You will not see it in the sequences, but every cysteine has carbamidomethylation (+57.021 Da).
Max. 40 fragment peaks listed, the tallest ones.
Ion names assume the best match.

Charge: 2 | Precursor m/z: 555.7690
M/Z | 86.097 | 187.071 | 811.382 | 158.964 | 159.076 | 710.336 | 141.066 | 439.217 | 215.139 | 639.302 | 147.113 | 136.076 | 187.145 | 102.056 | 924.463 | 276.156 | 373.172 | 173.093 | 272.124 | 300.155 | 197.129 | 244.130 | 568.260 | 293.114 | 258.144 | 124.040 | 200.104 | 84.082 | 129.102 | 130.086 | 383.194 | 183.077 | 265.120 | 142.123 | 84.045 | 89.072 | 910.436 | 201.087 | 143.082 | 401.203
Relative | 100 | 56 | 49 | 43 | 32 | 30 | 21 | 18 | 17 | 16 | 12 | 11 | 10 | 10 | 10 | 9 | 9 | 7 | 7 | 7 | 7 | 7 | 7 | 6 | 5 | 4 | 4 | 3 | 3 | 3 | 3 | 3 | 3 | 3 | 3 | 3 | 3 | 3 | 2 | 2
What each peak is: 147.113 is y1, 276.156 is y2, 439.217 is y3, 568.260 is y4, 639.302 is y5, 710.336 is y6, 811.382 is y7, 924.463 is y8, 187.071 is b2, 300.155 is b3, 401.203 is b4, 129.102 is y1-H2O, 130.086 is y1-NH3, 258.144 is y2-H2O, 383.194 is b4-H2O, 159.076 is a2, 143.082 is internal-AA, 173.093 is internal-TA, 183.077 is internal-AE-H2O, 187.145 is internal-IT-CO, 197.129 is internal-IT-H2O, 201.087 is internal-AE, 215.139 is internal-IT, 244.130 is internal-TAA, 265.120 is internal-EY-CO, 272.124 is internal-AAE, 293.114 is internal-EY, 373.172 is internal-TAAE, 84.045 is imm. E-H2O, 84.082 is imm. K-NH3, 86.097 is imm. L/I, 102.056 is imm. E, 136.076 is imm. Y
Possible peptides:
1. GEITAAEYEK (99%)
Modifications: none
Monoisotopic mass: 1109.5241 Da
Cleavages seen: 8 of 9
Protein's organism: Verticillium dahliae
Measured neutral mass: 1109.523 Da
Residues whose order the peaks leave open: G1-E2

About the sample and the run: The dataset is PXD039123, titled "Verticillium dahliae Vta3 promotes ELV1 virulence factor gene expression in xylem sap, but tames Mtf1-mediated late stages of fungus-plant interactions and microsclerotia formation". Organism of origin: Verticillium dahliae JR2. The study examines how the transcription factor Vta3 of the tomato wilt fungus Verticillium dahliae controls virulence genes and the regulator Mtf1. For proteomics, GFP-Trap pull-downs from the wild type, a free-GFP strain and a Vta3-GFP strain tested whether Mtf1 co-purifies with Vta3. Sample details: strain: JR2; material: mycelium; medium: potato dextrose medium; time: 5 days growth; extract: GFP-Trap pull-down eluate. Digestion protease: trypsin. Measurements were performed with Q Exactive HF as the instrument. Processing: isotope clusters collapsed and converted to charge 1; other peaks left as measured.